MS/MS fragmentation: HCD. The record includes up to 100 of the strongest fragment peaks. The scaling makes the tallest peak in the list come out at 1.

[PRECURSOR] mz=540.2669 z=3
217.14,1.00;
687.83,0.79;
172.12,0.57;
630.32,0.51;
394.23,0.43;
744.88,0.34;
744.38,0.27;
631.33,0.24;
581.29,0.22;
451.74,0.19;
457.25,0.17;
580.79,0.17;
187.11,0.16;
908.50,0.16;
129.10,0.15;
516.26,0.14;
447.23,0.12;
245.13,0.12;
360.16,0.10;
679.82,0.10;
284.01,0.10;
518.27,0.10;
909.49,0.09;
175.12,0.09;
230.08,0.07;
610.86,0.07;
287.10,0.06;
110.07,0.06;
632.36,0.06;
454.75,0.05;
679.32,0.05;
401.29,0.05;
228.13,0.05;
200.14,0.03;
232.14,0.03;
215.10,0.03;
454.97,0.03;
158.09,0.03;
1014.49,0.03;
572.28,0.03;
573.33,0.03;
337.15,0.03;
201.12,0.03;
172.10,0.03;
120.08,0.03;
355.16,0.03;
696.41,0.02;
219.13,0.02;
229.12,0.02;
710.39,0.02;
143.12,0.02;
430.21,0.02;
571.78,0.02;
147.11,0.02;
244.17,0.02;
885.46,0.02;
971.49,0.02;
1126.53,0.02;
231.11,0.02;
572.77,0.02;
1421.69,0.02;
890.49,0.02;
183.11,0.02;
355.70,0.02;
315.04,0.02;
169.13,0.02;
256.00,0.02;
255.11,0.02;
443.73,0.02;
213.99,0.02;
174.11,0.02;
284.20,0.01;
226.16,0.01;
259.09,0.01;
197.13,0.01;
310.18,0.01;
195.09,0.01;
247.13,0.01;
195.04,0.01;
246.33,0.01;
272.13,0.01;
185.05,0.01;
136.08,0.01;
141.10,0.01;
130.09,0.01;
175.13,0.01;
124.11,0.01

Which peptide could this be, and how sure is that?
1) MLDVEEDRLASQGR | secure

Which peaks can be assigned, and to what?
y1 = 175.12; y2 = 232.14; y4 = 447.23; y5 = 518.27; y7^2+ = 394.23; y8^2+ = 451.74; y9^2+ = 516.26; y10^2+ = 580.79; y11^2+ = 630.32; y12^2+ = 687.83; y13^2+ = 744.38; b2 = 245.13; b3 = 360.16; y1-NH3 = 158.09; y4-NH3 = 430.21; y9-NH3 = 1014.49; y10-H2O^2+ = 571.78; y12-NH3^2+ = 679.32; a2 = 217.14; int(DV-CO) = 187.11; int(LD-CO) = 201.12; int(DV) = 215.10; int(LD) = 229.12; int(EE) = 259.09; int(DR) = 272.13; y10-H2O^2+ 13C = 572.28; y10^2+ 13C = 581.29; y13^2+ 13C = 744.88